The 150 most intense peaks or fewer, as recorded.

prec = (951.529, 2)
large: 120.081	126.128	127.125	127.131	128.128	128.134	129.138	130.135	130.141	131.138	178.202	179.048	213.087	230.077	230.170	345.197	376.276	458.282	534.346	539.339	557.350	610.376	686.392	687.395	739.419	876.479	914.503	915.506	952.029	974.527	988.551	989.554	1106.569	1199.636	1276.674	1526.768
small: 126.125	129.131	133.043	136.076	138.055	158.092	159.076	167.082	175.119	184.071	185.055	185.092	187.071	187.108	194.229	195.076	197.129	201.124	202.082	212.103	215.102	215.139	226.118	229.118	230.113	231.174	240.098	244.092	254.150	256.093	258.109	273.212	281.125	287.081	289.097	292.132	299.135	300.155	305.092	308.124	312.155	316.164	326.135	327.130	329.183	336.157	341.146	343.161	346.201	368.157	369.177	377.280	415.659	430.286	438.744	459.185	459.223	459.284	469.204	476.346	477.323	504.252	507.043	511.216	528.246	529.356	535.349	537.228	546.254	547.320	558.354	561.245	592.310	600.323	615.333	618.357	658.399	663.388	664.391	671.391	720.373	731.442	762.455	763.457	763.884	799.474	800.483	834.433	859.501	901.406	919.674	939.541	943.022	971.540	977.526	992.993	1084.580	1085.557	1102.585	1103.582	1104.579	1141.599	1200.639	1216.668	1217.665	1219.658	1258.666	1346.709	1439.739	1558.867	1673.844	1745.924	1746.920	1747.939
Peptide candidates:
  (tmt)-DLVELDPEVEGTK(tmt) - confident
Mods: a TMT 6/10/11-plex tag on the N-terminus and a TMT 6/10/11-plex tag on K13
Formula: C78[13C]8H142N16[15N]2O29
Calculated monoisotopic mass: 1901.0399 Da
Intensity explained: 50%
Bonds covered: 11 of 12
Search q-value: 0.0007
Protein: Golgi phosphoprotein 3-like (Golph3l, Q8R088)
Protein positions: 256-268
Taxon: Mus musculus
Precursor neutral mass: 1901.043 Da
Ions assigned: 988.551 is y7, 126.128 is reporter, 230.170 is cleaved tag, 989.554 is y7 M+1, 376.276 is y1, 915.506 is b6 M+1, 914.503 is b6, 458.282 is b2, 686.392 is b4, 345.197 is b1, 129.138 is reporter, 128.128 is reporter, 130.141 is reporter, 534.346 is y3, 127.131 is reporter, 130.135 is reporter, 687.395 is b4 M+1, 557.350 is b3, 131.138 is reporter, 128.134 is reporter, 127.125 is reporter, 1199.636 is y9-NH3, 1526.768 is b12, 539.339 is b3-H2O, 129.131 is reporter, 663.388 is y4, 799.474 is b5, 430.286 is a2, 600.323 is y9-NH3^2+, 459.284 is b2 M+1, 762.455 is y5, 558.354 is b3 M+1, 535.349 is y3 M+1, 943.022 is precursor-NH3^2+, 477.323 is y2, 658.399 is a4, 231.174 is cleaved tag M+1, 1200.639 is y9-NH3 M+1, 529.356 is a3, 800.483 is b5 M+1, 346.201 is b1 M+1, 763.457 is y5 M+1, 377.280 is y1 M+1, 664.391 is y4 M+1, 126.125 is reporter, 1216.668 is y9

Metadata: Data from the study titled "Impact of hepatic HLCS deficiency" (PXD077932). Sample origin: Mus musculus. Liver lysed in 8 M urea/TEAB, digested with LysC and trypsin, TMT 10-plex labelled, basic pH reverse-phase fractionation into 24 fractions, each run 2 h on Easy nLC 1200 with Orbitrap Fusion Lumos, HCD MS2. Conditions of this sample: run type: fraction series; material: liver; genotype: Hlcs floxed; time: 24 h fasted; tmt mix: eGFP-injected control and iCre-injected Hlcs liver knockout; fraction: 20. The peptides come from proteins digested with trypsin. These are HCD spectra acquired on Orbitrap Fusion Lumos.